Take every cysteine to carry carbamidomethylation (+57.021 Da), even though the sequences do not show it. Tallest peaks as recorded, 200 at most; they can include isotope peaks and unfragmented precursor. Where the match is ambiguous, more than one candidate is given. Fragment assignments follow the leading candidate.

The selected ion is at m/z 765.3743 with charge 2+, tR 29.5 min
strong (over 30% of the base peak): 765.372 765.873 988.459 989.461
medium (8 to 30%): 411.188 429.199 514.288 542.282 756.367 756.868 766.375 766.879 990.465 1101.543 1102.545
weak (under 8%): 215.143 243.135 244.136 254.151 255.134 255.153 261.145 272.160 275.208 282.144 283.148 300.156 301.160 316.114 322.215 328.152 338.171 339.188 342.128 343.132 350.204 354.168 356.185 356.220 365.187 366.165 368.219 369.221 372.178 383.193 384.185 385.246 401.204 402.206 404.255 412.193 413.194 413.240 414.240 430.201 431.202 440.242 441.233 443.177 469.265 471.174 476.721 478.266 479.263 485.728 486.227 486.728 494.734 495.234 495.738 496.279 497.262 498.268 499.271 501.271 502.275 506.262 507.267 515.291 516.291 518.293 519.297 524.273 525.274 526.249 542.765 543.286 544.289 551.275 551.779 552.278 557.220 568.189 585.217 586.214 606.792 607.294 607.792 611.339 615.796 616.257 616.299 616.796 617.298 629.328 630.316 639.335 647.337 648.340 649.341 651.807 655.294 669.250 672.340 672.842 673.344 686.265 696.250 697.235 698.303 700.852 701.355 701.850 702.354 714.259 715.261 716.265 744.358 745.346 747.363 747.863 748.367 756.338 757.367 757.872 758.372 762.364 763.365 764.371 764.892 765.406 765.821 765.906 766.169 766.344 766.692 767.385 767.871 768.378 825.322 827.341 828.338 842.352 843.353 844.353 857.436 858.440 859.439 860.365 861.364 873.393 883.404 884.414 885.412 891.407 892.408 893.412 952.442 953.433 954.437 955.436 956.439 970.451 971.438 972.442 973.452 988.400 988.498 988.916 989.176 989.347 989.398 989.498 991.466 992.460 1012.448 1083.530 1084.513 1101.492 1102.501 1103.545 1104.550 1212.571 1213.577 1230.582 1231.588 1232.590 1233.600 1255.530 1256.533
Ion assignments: y2 (275.21); y3 (404.26); y4 (518.29); y5 (647.34); y6 (762.36); y7 (891.41); y8 (988.46); y8(2+) (494.73); y9 (1101.54); y9(2+) (551.28); y10 (1230.58); y10(2+) (615.80); y11(2+) (672.34); y12(2+) (700.85); b3 (300.16); b4 (429.20); b5 (542.28); b6 (639.34); b7 (768.38); b8 (883.40); b9 (1012.45); b11 (1255.53); y4-NH3 (501.27); y5-H2O (629.33); y5-NH3 (630.32); y6-H2O (744.36); y7-H2O (873.39); y8-H2O (970.45); y8-NH3 (971.44); y8-H2O(2+) (485.73); y9-H2O (1083.53); y9-NH3 (1084.51); y9-NH3(2+) (542.77); y10-H2O (1212.57); y10-H2O(2+) (606.79); b3-H2O (282.14); b4-H2O (411.19); b5-H2O (524.27); a3 (272.16); a4 (401.20); a5 (514.29); a6 (611.34); prec-H2O(2+) (756.37); prec(2+) (765.37); int(LE) (243.14); int(PED) (342.13); int(LEL) (356.22); int(GLEL) (413.24); int(PEDE) (471.17); int(PEDEN) (585.22); int(PEDENE) (714.26); int(LE) iso1 (244.14); b3-H2O iso1 (283.15); b3 iso1 (301.16); int(PED) iso1 (343.13); a4 iso1 (402.21); b4-H2O iso1 (412.19); b4-H2O iso2 (413.19); int(GLEL) iso1 (414.24); b4 iso1 (430.20); b4 iso2 (431.20); y8-H2O(2+) iso1 (486.23); y8-H2O(2+) iso2 (486.73); y8(2+) iso1 (495.23); y8(2+) iso2 (495.74); a5 iso1 (515.29); a5 iso2 (516.29); y4 iso1 (519.30); b5-H2O iso1 (525.27); b5 iso1 (543.29); b5 iso2 (544.29); y9(2+) iso1 (551.78); y9(2+) iso2 (552.28); y10-H2O(2+) iso1 (607.29); y10-H2O(2+) iso2 (607.79); y10(2+) iso1 (616.30); y10(2+) iso2 (616.80); y10(2+) iso3 (617.30); y5 iso1 (648.34); y5 iso2 (649.34); y11(2+) iso1 (672.84); y11(2+) iso2 (673.34); y12(2+) iso1 (701.36); y12(2+) iso2 (701.85); y12(2+) iso3 (702.35); int(PEDENE) iso1 (715.26); int(PEDENE) iso2 (716.27); prec-H2O(2+) iso1 (756.87); prec-H2O(2+) iso2 (757.37); prec-H2O(2+) iso3 (757.87); y6 iso1 (763.37); y6 iso2 (764.37); prec(2+) iso1 (765.87); b8 iso1 (884.41); b8 iso2 (885.41); y7 iso1 (892.41); y7 iso2 (893.41); y8-NH3 iso1 (972.44); y8-NH3 iso2 (973.45); y9 iso1 (1102.55); y9 iso2 (1103.55); y9 iso3 (1104.55); y10-H2O iso1 (1213.58); y10 iso1 (1231.59); y10 iso2 (1232.59); y10 iso3 (1233.60); b11 iso1 (1256.53)
Top hit: EGLELPEDENEKK
Probability: 99%
Lower-ranked matches: n/a
Elemental formula: C64H104N16O27; Calculated mass: 1528.7257 Da; Mass error: +5.5 ppm; Share of listed intensity explained: 74%; Bonds covered: 11 of 12; Measured neutral mass: 1528.734 Da; Order not fixed by the main ion series: none

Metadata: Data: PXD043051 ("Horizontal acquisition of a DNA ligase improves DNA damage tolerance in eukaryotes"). Sample: Adineta vaga. Conditions of this sample: material: whole animal soluble protein extract. enzyme=trypsin. The experiment used timsTOF Pro as its mass spectrometer.